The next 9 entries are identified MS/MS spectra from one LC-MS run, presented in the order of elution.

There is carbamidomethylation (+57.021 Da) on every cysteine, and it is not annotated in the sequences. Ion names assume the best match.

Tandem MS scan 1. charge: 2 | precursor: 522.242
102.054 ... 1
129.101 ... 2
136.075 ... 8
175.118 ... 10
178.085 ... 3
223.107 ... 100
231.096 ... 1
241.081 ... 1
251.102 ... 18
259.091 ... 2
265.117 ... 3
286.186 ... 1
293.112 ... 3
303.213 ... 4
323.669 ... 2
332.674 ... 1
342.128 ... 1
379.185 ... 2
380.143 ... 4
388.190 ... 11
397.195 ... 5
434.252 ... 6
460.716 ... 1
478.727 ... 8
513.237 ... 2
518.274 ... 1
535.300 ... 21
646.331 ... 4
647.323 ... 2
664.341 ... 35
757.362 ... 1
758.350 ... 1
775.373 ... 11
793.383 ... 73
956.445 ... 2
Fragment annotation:
immonium E	102.054
immonium Y	136.075
y1	175.118
a2	223.107
internal ET	231.096
internal EE-H2O	241.081
b2	251.102
internal EE	259.091
internal YE-CO	265.117
y2-NH3	286.186
internal YE	293.112
y2	303.213
y5-H2O(2+)	323.669
y5(2+)	332.674
b3	380.143
y6-H2O(2+)	388.190
y6(2+)	397.195
y3	434.252
y7(2+)	478.727
parent-H2O(2+)	513.237
y4-NH3	518.274
y4	535.300
y5-H2O	646.331
y5	664.341
y6-H2O	775.373
y6	793.383
y7	956.445
Candidates, best first:
* SYEETMKR (secure, 99%)
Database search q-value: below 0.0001
Observed mass: 1042.469 Da
Residues whose order the peaks leave open: none

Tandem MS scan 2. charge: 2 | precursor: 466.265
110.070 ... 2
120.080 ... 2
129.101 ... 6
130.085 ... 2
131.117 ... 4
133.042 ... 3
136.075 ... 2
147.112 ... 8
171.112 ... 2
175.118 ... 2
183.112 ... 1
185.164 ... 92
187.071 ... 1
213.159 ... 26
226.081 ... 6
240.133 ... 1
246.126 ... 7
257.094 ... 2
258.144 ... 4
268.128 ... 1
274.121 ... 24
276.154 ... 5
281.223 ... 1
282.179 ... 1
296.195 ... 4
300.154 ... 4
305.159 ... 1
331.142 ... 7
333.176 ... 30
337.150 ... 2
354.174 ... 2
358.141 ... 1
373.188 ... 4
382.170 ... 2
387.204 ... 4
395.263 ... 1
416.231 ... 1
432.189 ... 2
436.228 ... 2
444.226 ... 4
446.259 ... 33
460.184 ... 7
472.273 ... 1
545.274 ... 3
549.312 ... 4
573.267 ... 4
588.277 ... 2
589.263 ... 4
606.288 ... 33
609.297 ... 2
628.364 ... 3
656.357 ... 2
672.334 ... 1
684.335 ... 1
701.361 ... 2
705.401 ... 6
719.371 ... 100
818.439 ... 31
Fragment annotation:
y1-H2O	129.101
y1-NH3	130.085
immonium C(cam)	133.042
y1	147.112
internal LG	171.112
a2	185.164
internal GE	187.071
b2	213.159
internal LC-CO	246.126
y2-H2O	258.144
internal LC	274.121
y2	276.154
internal LGE	300.154
internal CLG	331.142
y3	333.176
internal VLC	373.188
internal LCL	387.204
internal LCLG	444.226
y4	446.259
internal CLGE	460.184
y5-H2O	588.277
y5-NH3	589.263
y5	606.288
y6-H2O	701.361
y6	719.371
y7	818.439
Candidates, best first:
* IVLCLGEK (secure, 99%)
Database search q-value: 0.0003
Observed mass: 930.515 Da
Residues whose order the peaks leave open: none

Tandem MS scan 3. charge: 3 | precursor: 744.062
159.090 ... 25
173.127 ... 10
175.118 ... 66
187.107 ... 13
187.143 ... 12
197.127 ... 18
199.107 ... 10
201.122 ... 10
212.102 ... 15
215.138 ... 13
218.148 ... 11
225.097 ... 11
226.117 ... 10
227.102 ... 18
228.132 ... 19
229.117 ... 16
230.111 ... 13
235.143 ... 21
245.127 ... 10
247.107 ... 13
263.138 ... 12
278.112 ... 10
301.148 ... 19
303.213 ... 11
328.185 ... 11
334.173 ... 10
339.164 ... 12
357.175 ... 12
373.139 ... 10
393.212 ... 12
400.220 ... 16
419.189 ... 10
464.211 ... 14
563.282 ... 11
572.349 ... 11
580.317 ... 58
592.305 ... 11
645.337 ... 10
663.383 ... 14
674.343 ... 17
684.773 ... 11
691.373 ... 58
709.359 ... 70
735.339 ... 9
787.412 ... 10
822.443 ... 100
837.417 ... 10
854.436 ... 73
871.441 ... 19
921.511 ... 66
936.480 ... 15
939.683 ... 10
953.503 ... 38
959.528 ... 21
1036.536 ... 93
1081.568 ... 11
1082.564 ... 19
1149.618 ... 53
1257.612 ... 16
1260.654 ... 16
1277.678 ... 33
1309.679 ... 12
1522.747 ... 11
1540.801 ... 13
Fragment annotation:
y1	175.118
internal LD-CO	201.122
internal TQ-H2O	212.102
internal VQ	228.132
internal LD	229.117
internal TQ	230.111
internal VY-CO	235.143
internal VY	263.138
internal YN	278.112
internal TQA	301.148
y2	303.213
internal LDV	328.185
internal AVY	334.173
internal QLD	357.175
b3	393.212
internal TQAV	400.220
internal YTQA	464.211
y4	580.317
b5	592.305
a6	663.383
b6-NH3	674.343
b6	691.373
y5	709.359
y6	822.443
b7-NH3	837.417
b7	854.436
y7	921.511
b8-NH3	936.480
b8	953.503
y8	1036.536
b9	1081.568
y9	1149.618
y10-NH3	1260.654
y10	1277.678
b11	1309.679
Candidates, best first:
* KYTQAVYVQLDVLEYNKR (secure, 99%)
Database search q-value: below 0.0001
Observed mass: 2229.164 Da
Residues whose order the peaks leave open: K1-T3, Q4-A5, Y15-N16

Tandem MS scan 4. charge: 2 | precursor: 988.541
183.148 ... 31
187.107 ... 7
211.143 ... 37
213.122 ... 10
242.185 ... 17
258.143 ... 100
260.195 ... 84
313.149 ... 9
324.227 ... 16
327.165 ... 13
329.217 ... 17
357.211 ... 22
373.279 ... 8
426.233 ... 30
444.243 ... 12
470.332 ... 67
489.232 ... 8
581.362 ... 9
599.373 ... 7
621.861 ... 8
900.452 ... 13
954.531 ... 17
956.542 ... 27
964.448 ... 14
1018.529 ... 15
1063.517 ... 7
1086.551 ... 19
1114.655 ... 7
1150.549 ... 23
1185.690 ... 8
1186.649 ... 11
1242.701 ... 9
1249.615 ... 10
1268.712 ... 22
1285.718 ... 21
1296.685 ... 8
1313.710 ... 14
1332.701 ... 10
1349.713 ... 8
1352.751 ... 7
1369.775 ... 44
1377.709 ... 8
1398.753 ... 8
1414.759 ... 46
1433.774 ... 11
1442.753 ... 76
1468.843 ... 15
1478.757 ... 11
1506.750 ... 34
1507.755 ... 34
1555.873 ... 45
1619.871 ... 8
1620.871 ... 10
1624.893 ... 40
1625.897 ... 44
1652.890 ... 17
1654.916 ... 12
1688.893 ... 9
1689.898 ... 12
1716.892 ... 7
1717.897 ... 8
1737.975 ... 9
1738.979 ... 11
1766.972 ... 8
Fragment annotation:
y2-H2O	242.185
b3	258.143
y2	260.195
internal PIL	324.227
a4	329.217
b4	357.211
y3	373.279
b5-H2O	426.233
b5	444.243
y4	470.332
internal PYVE	489.232
y5-H2O	581.362
y5	599.373
b10-CH4SO	954.531
parent-CH4SO(2+)	956.542
b10	1018.529
y9	1114.655
y10	1185.690
b13-CH4SO	1313.710
a13	1349.713
y12-CH4SO	1369.775
b13	1377.709
y12	1433.774
b14-CH4SO	1442.753
y13-CH4SO	1468.843
a14	1478.757
b14	1506.750
b14+i	1507.755
y14-CH4SO	1555.873
y14	1619.871
y14+i	1620.871
b16-CH4SO	1652.890
a16	1688.893
a16+i	1689.898
b16	1716.892
b16+i	1717.897
Candidates, best first:
* SGLVSVTM[Oxidation]ARPYVEPILK (secure, 99%)
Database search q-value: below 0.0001
Observed mass: 1975.067 Da
Residues whose order the peaks leave open: S1-L3, T7-M8, P11-V13, L17-K18

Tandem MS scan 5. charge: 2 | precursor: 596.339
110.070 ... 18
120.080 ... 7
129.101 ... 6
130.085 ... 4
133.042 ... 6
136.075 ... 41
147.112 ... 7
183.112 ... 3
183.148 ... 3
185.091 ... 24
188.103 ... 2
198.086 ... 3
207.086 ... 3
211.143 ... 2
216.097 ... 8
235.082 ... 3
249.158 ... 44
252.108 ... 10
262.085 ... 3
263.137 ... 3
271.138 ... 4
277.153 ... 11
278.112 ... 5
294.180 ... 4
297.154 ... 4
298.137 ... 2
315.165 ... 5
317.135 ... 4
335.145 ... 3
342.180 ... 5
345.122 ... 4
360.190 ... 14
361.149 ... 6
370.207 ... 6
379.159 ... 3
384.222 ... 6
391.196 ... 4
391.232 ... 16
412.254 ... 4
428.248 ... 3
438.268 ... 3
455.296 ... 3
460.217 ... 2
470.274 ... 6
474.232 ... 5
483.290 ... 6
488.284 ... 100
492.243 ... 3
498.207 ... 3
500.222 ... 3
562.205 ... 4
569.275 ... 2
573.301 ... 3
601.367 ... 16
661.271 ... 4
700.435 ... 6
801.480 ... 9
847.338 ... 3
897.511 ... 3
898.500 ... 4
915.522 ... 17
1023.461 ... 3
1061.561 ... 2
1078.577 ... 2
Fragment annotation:
immonium F	120.080
y1-H2O	129.101
y1-NH3	130.085
immonium Y	136.075
y1	147.112
internal LP-CO	183.148
internal NT-CO	188.103
internal NT-H2O	198.086
internal LP	211.143
internal NT	216.097
a2	249.158
b2	277.153
internal YN	278.112
y2	294.180
internal NTV-H2O	297.154
internal NTV	315.165
internal PPF	342.180
internal YNT-H2O	361.149
internal YNT	379.159
b3	391.196
y3	391.232
internal NTVL	428.248
y4-H2O	470.274
b4-H2O	474.232
y4	488.284
b4	492.243
b5-H2O	573.301
y5	601.367
y6	700.435
y7	801.480
y8-H2O	897.511
b8	898.500
y8	915.522
y9-NH3	1061.561
y9	1078.577
Candidates, best first:
* LYNTVLPPFK (secure, 99%)
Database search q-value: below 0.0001
Observed mass: 1190.663 Da
Residues whose order the peaks leave open: none

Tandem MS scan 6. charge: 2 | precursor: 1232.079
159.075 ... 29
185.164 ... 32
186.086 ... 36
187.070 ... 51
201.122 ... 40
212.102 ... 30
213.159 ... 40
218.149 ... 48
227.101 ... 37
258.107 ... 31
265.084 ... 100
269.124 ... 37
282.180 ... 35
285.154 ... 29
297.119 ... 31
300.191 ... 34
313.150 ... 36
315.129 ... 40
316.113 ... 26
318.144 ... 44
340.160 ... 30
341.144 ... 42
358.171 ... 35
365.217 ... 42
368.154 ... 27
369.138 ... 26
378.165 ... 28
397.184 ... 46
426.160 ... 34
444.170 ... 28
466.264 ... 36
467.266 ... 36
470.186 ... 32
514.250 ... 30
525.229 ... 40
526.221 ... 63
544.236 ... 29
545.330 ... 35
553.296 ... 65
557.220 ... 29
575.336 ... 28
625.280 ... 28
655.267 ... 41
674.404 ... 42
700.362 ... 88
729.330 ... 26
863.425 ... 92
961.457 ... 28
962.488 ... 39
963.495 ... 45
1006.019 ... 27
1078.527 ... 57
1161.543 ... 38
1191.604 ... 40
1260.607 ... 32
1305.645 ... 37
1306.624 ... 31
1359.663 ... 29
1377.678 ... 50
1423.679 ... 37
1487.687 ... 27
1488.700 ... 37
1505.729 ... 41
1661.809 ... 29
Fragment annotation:
a2	185.164
b2	213.159
b3-H2O	282.180
b3	300.191
b7	700.362
b8	863.425
y11-H2O	1306.624
y12-CH4SO	1423.679
y12	1487.687
y12+i	1488.700
Candidates, best first:
* VISIDGDYLYVAENEM[Oxidation]M[Oxidation]LIDK (probable, 90%)
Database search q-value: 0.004
Observed mass: 2462.143 Da
Residues whose order the peaks leave open: V1-I2, I4-D7, Y10-K21

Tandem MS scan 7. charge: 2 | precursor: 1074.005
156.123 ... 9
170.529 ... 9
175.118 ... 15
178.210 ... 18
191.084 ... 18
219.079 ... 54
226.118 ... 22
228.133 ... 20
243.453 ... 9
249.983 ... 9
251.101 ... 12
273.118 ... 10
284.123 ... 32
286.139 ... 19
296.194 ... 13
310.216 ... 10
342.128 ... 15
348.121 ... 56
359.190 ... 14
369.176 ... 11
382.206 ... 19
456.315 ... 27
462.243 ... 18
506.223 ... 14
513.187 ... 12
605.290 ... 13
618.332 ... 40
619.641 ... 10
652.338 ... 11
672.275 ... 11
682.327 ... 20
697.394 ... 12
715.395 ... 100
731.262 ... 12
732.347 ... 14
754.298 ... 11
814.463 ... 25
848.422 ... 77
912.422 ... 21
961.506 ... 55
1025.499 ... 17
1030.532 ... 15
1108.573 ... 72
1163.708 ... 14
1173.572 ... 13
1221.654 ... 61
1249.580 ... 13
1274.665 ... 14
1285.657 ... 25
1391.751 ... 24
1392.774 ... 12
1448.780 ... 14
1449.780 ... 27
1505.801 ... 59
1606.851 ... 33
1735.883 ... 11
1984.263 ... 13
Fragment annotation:
y1	175.118
a2	191.084
b2	219.079
b3-CH4SO	284.123
b3	348.121
y4-CH4SO	462.243
y6-CH4SO	618.332
y6	682.327
b8-H2O	731.262
y8-CH4SO	848.422
y8	912.422
y9-CH4SO	961.506
y9	1025.499
y10-CH4SO	1108.573
y11-CH4SO	1221.654
y11	1285.657
y14-CH4SO	1448.780
y15-CH4SO	1505.801
y16-CH4SO	1606.851
y17-CH4SO	1735.883
Candidates, best first:
* M[Oxidation]AEETGGGILFITEGVFGM[Oxidation]R (probable, 90%)
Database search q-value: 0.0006
Observed mass: 2145.995 Da
Residues whose order the peaks leave open: M1-A2, E4-I9, L10-F11, T13-E14, G15-M19

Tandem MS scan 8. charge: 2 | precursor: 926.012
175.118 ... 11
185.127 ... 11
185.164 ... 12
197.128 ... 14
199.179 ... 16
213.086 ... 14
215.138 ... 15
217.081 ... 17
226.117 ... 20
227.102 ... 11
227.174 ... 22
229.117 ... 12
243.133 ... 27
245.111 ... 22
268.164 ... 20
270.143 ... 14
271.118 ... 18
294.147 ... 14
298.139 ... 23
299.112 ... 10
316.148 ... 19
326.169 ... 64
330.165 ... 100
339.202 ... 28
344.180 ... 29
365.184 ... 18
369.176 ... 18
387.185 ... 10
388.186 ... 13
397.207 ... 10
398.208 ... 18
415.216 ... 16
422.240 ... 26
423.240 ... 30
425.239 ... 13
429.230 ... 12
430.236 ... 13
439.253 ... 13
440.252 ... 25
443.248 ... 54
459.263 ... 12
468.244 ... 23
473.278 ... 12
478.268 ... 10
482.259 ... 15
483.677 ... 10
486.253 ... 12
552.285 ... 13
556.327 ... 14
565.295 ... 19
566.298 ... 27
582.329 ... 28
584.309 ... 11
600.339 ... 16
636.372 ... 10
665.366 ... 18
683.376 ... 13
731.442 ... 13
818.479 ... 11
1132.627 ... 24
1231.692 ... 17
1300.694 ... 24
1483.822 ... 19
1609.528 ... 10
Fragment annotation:
b2	217.081
y2	294.147
b3	330.165
y3	365.184
b4-H2O	425.239
b4	443.248
y4	478.268
b5	556.327
y7-CH4SO	731.442
y8-CH4SO	818.479
y12-CH4SO	1132.627
y13-CH4SO	1231.692
Candidates, best first:
* TDILIVGSGISGLFLAM[Oxidation]K (probable, 90%)
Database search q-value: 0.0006
Observed mass: 1850.009 Da
Residues whose order the peaks leave open: T1-D2, V6-F14, M17-K18

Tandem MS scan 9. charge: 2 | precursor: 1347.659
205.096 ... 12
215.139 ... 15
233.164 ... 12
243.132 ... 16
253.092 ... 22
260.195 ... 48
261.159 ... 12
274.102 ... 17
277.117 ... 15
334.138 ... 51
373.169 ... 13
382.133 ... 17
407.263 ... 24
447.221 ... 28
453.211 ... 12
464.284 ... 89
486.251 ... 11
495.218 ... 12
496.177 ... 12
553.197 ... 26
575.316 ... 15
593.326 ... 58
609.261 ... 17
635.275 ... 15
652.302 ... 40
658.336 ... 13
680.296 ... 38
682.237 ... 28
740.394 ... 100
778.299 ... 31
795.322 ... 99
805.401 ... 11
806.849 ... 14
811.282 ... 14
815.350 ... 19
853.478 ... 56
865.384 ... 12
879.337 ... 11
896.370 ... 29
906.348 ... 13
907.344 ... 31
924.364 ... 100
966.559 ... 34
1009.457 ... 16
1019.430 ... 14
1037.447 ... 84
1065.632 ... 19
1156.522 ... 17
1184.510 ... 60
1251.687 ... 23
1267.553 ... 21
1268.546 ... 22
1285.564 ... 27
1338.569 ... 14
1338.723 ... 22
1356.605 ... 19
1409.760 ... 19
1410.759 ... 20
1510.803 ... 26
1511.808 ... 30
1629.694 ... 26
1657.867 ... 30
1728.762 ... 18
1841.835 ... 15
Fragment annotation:
internal GF	205.096
a2	215.139
internal LF-CO	233.164
b2	243.132
internal HD	253.092
y2	260.195
internal LF	261.159
internal SGE	274.102
internal FE	277.117
internal FEG	334.138
internal SGEV	373.169
internal HDE	382.133
y3	407.263
internal LFEG	447.221
y4	464.284
internal HDEL	495.218
internal NHDE	496.177
y5-H2O	575.316
y5	593.326
a6	652.302
b6	680.296
y6	740.394
b7-NH3	778.299
b7	795.322
b15(2+)	815.350
y7	853.478
a8	896.370
b8-H2O	906.348
b8-NH3	907.344
b8	924.364
y8	966.559
a9	1009.457
b9-H2O	1019.430
b9	1037.447
y9	1065.632
a10	1156.522
b10	1184.510
y11	1251.687
b11-H2O	1267.553
b11-NH3	1268.546
b11	1285.564
y12	1338.723
b12	1356.605
y13	1409.760
y13+i	1410.759
y14	1510.803
y14+i	1511.808
b15	1629.694
y15	1657.867
b16	1728.762
b17	1841.835
Candidates, best first:
* IEADNHDELFTASGEVLLFEGFLK (secure, 99%)
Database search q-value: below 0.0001
Observed mass: 2693.303 Da
Residues whose order the peaks leave open: I1-E2, A3-H6, G14-E15, L23-K24

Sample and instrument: Sample origin: Flavobacterium johnsoniae UW101. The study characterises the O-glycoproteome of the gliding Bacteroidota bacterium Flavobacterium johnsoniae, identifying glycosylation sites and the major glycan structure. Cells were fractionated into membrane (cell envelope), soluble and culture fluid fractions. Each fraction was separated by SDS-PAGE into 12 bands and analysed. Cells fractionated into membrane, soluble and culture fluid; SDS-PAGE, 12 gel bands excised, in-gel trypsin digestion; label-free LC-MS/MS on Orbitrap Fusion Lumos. Protein digestion was performed with trypsin. Spectrometer: Orbitrap Fusion Lumos.